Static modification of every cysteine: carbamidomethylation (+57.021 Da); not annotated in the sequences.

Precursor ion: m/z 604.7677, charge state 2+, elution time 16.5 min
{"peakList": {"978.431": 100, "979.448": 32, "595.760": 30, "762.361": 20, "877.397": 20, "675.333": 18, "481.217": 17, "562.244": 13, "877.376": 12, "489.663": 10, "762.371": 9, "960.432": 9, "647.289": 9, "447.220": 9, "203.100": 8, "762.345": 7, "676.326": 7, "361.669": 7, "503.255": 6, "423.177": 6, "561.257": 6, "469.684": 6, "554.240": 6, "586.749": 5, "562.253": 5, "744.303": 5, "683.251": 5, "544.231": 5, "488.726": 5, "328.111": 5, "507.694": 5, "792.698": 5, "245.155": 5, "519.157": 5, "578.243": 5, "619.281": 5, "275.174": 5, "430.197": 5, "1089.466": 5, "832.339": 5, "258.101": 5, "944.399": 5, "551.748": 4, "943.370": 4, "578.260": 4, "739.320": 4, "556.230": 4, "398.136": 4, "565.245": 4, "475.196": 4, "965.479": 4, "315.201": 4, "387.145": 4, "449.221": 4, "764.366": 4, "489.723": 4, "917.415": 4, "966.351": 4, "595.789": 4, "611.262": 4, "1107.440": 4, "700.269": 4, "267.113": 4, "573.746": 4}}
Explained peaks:
y2 +QK 275.174
y4 +GD 447.220
y5 +D 562.244
y6 +L 675.333
y7 +S 762.361
y8 +D 877.397
y9 +T 978.431
y9^2 489.723
y10^2 +E 554.240
b6 647.289
y4-NH3 430.197
y5-H2O 544.231
y9-H2O 960.432
y9-NH3^2 481.217
y10-H2O 1089.466
b7-H2O 744.303
a2 203.100
precursor-H2O^2 595.760
Top hit: TETDSLDGDQK - very high
Molecular formula: C47H77N13O24
Monoisotopic mass: 1207.5204 Da
Mass error: +0.3 ppm
Share of listed intensity explained: 52%
Taxon: Candidatus Lokiarchaeum
Observed mass: 1207.521 Da

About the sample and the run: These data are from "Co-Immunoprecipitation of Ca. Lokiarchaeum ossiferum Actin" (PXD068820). Source organism: Candidatus Lokiarchaeum ossiferum. Experimental condition: material: formaldehyde-crosslinked cell lysate; treatment: anti-Lokiactin antibody pull-down; extract: immunoprecipitation, on-bead digest. The enzyme used for digestion was trypsin. Data acquired on timsTOF HT.